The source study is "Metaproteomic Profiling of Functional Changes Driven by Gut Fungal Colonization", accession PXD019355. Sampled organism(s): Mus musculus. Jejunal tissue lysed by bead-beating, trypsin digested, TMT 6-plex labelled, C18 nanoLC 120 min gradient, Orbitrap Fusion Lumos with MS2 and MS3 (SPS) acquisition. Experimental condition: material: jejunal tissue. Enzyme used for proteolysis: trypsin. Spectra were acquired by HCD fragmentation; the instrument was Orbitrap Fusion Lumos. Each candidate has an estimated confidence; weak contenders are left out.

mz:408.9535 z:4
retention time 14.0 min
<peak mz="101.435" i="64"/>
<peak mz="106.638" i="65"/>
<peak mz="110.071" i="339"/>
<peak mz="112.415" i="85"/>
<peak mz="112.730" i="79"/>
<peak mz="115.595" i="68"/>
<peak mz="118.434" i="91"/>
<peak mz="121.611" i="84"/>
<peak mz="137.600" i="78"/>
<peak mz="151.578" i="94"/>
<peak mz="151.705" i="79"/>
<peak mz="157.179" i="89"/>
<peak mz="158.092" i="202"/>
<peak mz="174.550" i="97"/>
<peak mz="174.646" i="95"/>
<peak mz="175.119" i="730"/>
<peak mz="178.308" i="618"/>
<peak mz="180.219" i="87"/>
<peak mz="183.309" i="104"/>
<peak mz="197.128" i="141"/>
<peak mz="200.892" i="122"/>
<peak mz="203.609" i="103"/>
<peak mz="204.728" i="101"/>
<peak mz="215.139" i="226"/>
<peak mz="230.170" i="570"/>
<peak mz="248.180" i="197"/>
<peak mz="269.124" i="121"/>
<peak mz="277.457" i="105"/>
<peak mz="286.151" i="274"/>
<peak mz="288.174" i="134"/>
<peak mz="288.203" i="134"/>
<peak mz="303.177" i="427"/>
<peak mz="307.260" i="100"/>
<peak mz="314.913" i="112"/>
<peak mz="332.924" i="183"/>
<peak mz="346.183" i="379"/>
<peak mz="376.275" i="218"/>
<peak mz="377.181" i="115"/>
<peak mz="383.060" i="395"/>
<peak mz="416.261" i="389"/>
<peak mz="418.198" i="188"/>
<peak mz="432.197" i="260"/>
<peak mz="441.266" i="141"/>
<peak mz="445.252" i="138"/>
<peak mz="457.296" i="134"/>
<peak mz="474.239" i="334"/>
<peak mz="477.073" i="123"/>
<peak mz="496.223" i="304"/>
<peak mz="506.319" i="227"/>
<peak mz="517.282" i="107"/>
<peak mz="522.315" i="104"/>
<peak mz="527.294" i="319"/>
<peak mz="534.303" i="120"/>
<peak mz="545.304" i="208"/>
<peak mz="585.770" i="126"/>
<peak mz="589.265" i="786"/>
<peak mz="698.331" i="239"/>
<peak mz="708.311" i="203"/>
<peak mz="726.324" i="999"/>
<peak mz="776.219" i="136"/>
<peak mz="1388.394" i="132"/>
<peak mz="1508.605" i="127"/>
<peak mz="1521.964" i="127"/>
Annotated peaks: [(110.071, "imm. H"), (158.092, "y1-NH3"), (175.119, "y1"), (230.170, "cleaved tag"), (286.151, "y2-NH3"), (303.177, "y2"), (416.261, "y3"), (432.197, "b5(2+)"), (474.239, "b2"), (496.223, "b7(2+)"), (527.294, "y4-H2O"), (545.304, "y4"), (589.265, "b3"), (698.331, "a4"), (708.311, "b4-H2O"), (726.324, "b4")]
Proposed peptide: (tmt)-EDDHHAGPELQR - confident
Modifications: a TMT 6/10/11-plex tag on the N-terminus
Mass error: -0.4 ppm
Backbone bonds with an ion: 9 of 11
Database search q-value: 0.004
Residues whose order the peaks leave open: E1-D2, A6-G7